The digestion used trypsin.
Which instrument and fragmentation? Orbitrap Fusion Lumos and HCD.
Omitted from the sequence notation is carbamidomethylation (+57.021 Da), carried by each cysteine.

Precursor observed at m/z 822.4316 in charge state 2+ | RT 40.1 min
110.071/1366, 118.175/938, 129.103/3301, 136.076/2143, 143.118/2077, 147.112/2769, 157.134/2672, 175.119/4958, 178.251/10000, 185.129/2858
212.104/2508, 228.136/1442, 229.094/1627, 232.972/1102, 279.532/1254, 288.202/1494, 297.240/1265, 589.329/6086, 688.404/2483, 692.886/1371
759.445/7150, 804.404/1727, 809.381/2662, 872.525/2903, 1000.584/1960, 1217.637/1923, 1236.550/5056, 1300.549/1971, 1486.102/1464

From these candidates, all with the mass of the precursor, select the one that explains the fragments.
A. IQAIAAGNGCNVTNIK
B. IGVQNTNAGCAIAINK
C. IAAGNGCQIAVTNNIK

Candidate C: IAAGNGCQIAVTNNIK.

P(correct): 99%
Ion assignments: y1-H2O at 129.10 | y1 at 147.11 | a2 at 157.13 | b2 at 185.13 | int GNG at 229.09 | y5 at 589.33 | y6 at 688.40 | y7 at 759.45 | y8 at 872.53 | y9 at 1000.58 | y11 at 1217.64